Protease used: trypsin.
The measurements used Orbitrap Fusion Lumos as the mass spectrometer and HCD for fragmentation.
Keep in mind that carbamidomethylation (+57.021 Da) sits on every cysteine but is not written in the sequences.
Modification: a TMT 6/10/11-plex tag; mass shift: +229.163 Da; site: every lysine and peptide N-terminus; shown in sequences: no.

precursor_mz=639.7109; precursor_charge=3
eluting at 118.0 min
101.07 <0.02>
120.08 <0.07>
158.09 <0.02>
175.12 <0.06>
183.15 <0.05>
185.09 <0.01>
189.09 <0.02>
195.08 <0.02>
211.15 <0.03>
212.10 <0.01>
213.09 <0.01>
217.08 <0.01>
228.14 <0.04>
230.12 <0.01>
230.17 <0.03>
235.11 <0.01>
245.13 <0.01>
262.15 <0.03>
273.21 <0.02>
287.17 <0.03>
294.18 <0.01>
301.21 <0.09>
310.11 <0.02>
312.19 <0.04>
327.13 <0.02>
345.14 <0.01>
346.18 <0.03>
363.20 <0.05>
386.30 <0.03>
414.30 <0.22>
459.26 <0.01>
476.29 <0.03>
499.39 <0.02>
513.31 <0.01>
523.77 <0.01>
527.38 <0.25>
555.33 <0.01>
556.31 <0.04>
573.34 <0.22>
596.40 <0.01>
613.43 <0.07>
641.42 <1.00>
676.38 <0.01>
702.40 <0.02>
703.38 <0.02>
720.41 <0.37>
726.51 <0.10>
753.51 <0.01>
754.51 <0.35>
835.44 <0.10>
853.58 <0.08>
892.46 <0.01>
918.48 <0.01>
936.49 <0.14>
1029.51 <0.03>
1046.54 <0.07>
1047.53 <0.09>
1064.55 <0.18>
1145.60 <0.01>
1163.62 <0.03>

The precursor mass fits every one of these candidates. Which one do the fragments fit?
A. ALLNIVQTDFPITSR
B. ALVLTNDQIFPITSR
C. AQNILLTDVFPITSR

Which one? A, ALLNIVQTDFPITSR.

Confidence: very strong
Ions assigned: {"immonium Q": 101.07, "immonium F": 120.08, "y1-NH3": 158.09, "y1": 175.12, "internal PI-CO": 183.15, "internal TS": 189.09, "internal PI": 211.15, "internal QT-H2O": 212.10, "internal TD": 217.08, "internal LN": 228.14, "internal QT": 230.12, "tag ion": 230.17, "y2-NH3": 245.13, "y2": 262.15, "a1": 273.21, "y5(2+)": 287.17, "internal PIT-H2O": 294.18, "b1": 301.21, "internal PIT": 312.19, "internal QTD-H2O": 327.13, "internal QTD": 345.14, "y3-NH3": 346.18, "y3": 363.20, "a2": 386.30, "b2": 414.30, "y4-NH3": 459.26, "y4": 476.29, "a3": 499.39, "y9-H2O(2+)": 523.77, "b3": 527.38, "y5-H2O": 555.33, "y5-NH3": 556.31, "y5": 573.34, "a4": 613.43, "b4": 641.42, "y6-H2O": 702.40, "y6-NH3": 703.38, "y6": 720.41, "a5": 726.51, "b5": 754.51, "y7": 835.44, "b6": 853.58, "y8-H2O": 918.48, "y8": 936.49, "y9-H2O": 1046.54, "y9-NH3": 1047.53, "y9": 1064.55, "y10-H2O": 1145.60, "y10": 1163.62}